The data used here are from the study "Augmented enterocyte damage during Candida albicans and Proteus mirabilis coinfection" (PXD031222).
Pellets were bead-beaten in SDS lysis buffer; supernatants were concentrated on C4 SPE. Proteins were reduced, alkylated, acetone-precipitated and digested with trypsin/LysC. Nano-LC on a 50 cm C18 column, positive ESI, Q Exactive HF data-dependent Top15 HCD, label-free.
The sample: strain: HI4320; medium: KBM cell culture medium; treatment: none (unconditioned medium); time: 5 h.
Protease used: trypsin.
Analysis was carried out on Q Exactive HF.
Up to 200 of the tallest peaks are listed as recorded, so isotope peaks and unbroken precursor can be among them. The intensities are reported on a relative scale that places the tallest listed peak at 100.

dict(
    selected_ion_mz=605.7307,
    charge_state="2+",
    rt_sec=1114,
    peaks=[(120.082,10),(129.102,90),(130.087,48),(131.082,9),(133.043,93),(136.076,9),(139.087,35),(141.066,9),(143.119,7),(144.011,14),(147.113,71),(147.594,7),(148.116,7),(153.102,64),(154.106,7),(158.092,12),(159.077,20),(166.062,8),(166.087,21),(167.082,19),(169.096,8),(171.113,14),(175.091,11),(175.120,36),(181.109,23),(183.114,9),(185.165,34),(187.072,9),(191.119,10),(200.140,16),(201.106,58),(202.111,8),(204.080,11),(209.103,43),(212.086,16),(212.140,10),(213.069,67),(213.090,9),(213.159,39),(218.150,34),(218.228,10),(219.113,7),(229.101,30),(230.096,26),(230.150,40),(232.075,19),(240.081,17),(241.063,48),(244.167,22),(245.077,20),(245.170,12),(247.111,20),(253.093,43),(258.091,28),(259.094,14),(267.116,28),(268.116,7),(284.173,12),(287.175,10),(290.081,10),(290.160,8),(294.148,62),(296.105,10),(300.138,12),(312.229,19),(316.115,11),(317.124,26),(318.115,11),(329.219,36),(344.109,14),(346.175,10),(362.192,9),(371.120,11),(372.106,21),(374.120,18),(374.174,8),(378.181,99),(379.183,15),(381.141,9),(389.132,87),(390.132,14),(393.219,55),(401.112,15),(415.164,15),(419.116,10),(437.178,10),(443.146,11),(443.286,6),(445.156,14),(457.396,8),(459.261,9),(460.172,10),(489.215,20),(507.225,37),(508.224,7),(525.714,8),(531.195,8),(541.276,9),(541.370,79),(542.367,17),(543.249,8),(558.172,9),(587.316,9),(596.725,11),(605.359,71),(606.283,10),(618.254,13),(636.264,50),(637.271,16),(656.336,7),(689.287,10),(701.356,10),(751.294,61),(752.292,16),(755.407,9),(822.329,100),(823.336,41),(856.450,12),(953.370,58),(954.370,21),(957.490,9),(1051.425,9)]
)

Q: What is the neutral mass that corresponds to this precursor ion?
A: 1209.447 Da, obtained as 2 × (m/z − 1.00728).

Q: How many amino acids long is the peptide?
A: Length: 10 residues.

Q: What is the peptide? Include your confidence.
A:
  C[Carbamidomethyl]PMADEEC[Carbamidomethyl]AK, very high, 99%

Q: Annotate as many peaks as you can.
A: 822.33 is y7; 378.18 is y3; 133.04 is a1; 129.10 is y1-H2O; 389.13 is b3; 147.11 is y1; 751.29 is y6; 953.37 is y8; 636.26 is y5; 130.09 is y1-NH3; 823.34 is y7 isotope; 507.23 is y4; 218.15 is y2; 258.09 is b2; 230.10 is a2; 954.37 is y8 isotope; 489.22 is y4-H2O; 374.12 is internal DEE; 240.08 is b2-H2O; 752.29 is y6 isotope; 637.27 is y5 isotope; 200.14 is y2-H2O; 415.16 is internal PMAD; 379.18 is y3 isotope; 390.13 is b3 isotope; 445.16 is internal ADEE; 618.25 is y5-H2O; 300.14 is internal PMA; 316.12 is internal ADE; 371.12 is b3-H2O; 596.73 is precursor-H2O 2+; 460.17 is b4; 525.71 is y9 2+; 148.12 is y1 isotope; 508.22 is y4 isotope

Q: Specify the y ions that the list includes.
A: y1, y2, y3, y4, y5, y6, y7, y8 and y9.

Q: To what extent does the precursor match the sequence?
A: The calculated value is m/z 605.7305, and the resulting error is +0.3 ppm.